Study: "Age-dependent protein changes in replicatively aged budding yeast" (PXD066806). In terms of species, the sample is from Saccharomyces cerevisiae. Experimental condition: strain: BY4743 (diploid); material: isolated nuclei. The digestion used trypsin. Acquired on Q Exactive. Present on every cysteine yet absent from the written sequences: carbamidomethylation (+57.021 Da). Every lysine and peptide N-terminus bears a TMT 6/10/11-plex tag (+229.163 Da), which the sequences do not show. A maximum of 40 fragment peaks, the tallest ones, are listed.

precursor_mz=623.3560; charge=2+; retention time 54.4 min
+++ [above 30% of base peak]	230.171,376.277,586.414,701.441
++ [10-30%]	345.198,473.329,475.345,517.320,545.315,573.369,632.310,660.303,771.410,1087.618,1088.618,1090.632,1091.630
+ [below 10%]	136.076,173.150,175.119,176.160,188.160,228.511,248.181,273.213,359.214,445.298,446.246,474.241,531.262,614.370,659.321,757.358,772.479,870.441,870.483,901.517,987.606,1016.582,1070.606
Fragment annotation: 230.171 cleaved tag, 376.277 y_1+, 586.414 y_3+, 660.303 b_4+, 632.310 a_4+, 345.198 b_1+, 757.358 b_5+, 474.241 b_2+, 772.479 y_5+, 531.262 b_3+, 901.517 y_6+, 446.246 a_2+, 870.441 b_6+
Sequence: DEGEPIK
Reliability: 0.99
PTMs: only the fixed ones | Precursor mass error: -3.5 ppm | Intensity explained: 45% | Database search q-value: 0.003 | Protein match: 26S proteasome regulatory subunit RPN1 (RPN1, P38764) | Cleavage: one end was not made by the enzyme | Order not shown by the fragments: none